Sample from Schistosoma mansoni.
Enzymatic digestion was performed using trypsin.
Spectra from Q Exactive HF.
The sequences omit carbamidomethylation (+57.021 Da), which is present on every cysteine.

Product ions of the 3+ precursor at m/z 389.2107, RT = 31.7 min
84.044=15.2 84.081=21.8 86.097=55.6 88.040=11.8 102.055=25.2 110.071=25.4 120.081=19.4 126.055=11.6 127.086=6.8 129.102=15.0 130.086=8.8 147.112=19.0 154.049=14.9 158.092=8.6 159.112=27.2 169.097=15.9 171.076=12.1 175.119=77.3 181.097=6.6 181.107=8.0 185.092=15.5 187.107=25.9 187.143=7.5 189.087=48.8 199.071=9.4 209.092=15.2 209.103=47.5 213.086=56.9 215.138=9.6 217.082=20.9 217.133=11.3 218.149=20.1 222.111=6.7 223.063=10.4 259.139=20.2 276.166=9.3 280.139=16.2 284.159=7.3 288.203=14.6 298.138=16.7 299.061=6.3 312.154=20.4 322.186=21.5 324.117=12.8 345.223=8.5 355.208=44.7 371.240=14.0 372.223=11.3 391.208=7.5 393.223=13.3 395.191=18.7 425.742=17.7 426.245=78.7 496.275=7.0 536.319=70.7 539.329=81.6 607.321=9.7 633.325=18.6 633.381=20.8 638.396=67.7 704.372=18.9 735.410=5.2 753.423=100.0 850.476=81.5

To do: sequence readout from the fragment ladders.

The precursor is at m/z 389.2107, its charge is 3+, and its neutral mass is 1164.610 Da.

Reading from the C-terminal end, the y series starts at water plus a proton (19.018):
y1 147.112: +128.094 = K
y2 218.149: +71.037 = A
y3 355.208: +137.059 = H
y4 426.245: +71.037 = A
y5 539.329: +113.084 = L/I
y6 638.396: +99.067 = V
y7 753.423: +115.027 = D
y8 850.476: +97.053 = P
What is left from the last y ion to MH+: 315.14 = a gap consistent with E + W

Sequence with mass gaps: {315.14}PDVLAHAK. Each L may be isoleucine.

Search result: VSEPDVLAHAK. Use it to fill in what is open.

VSE weighs 315.143, for the gap of 315.14.
Calculated mass 1164.614 Da; observed 1164.610 Da.

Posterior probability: 99%
Identified fragments:
753.423,y7+
539.329,y5+
850.476,y8+
426.245,y4+
638.396,y6+
213.086,internal PD
86.097,immonium L/I
189.087,internal SE-CO
209.103,internal AH
355.208,y3+
159.112,a2+
187.107,b2+
110.071,immonium H
102.055,immonium E
84.081,immonium K-NH3
322.186,internal LAH
217.082,internal SE
312.154,internal PDV
218.149,y2+
147.112,y1+
395.191,b4-H2O+
425.742,y8++
298.138,b3-H2O+
280.139,internal AHA
169.097,b2-H2O+
185.092,internal PD-CO
84.044,immonium E-H2O
129.102,y1-H2O+
393.223,internal LAHA
88.040,immonium D
199.071,internal SE-H2O
130.086,y1-NH3+
181.107,internal AH-CO
496.275,internal PDVLA
735.410,y7-H2O+